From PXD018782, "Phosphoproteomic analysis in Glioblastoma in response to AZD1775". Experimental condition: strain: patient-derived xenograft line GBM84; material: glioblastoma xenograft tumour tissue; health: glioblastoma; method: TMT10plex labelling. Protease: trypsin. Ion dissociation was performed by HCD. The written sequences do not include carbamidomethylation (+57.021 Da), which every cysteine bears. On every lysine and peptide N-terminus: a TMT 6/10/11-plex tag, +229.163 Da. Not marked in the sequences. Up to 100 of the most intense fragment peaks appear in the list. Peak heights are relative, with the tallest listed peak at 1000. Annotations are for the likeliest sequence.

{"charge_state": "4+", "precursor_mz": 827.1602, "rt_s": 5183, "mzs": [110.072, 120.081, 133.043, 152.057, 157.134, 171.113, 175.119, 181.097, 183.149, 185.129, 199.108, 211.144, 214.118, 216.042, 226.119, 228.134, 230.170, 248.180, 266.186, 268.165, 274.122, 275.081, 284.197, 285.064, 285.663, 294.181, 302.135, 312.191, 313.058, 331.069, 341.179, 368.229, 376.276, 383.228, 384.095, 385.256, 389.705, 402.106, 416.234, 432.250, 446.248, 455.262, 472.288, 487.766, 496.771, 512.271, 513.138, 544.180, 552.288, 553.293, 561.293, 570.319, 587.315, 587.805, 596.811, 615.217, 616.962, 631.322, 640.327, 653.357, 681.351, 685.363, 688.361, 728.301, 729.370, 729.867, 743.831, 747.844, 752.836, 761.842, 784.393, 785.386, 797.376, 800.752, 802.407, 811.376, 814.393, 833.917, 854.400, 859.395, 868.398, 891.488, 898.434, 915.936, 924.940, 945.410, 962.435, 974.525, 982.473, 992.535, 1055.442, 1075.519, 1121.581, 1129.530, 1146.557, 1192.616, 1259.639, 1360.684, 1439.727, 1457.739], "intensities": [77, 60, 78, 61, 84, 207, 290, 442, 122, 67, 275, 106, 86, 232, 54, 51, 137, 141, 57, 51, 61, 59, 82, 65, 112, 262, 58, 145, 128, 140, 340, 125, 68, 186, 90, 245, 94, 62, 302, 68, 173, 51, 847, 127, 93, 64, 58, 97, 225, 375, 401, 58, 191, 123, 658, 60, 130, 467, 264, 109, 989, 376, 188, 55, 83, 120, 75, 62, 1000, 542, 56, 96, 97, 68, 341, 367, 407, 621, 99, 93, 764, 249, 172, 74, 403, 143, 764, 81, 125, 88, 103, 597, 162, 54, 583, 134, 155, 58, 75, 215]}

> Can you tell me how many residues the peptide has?
The peptide has 27 residues.

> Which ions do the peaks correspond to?
175.119: y1
385.256: y3
472.288: y4
587.315: y5
688.361: y6
802.407: y7
962.435: y8
1075.519: y9
1146.557: y10
1259.639: y11
1360.684: y12
1457.739: y13
729.370: y13++
416.234: b2
553.293: b3
681.351: b4
341.179: b4++
389.705: b5++
891.488: b6
446.248: b6++
992.535: b7
496.771: b7++
1121.581: b8
561.293: b8++
1192.616: b9
596.811: b9++
640.327: b10++
761.842: b11++
811.376: b12++
868.398: b13++
924.940: b14++
368.229: y3-NH3
455.262: y4-NH3
228.134: y4-NH3++
784.393: y7-H2O
785.386: y7-NH3
945.410: y8-NH3
1129.530: y10-NH3
1439.727: y13-H2O
974.525: b7-H2O
487.766: b7-H2O++
552.288: b8-H2O++
587.805: b9-H2O++
631.322: b10-H2O++
752.836: b11-H2O++
859.395: b13-H2O++
915.936: b14-H2O++
653.357: a4
157.134: int IA-CO
171.113: int PT-CO
181.097: int PT-H2O
183.149: int PL-CO
185.129: int IA
199.108: int PT
211.144: int PL
214.118: int VN
226.119: int QP
274.122: int LC
275.081: int CN
294.181: int PLT-H2O
302.135: int TEA
312.191: int PLT
313.058: int SY[Phospho]-H2O
331.069: int SY[Phospho]
383.228: int PTIA
384.095: int ASY[Phospho]-H2O
402.106: int ASY[Phospho]
512.271: int PLTEA
544.180: int SY[Phospho]VN
110.072: Imm-H
133.043: Imm-C(cam)
216.042: Imm-Y(ph)
230.170: whole tag
729.867: y13++ isotope

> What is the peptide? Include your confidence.
  ADHQPLTEASY[Phospho]VNLPTIALCNTDSPLR (prob. 95%)

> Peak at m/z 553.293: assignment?
m/z 553.293 is due to b3, that is, the first 3 residues (ADH), charge 1+.

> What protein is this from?
Small ribosomal subunit protein uS2B (RPSA2, A0A8I5KQE6), residues 129 to 155; number of other genes with the same peptide: 1.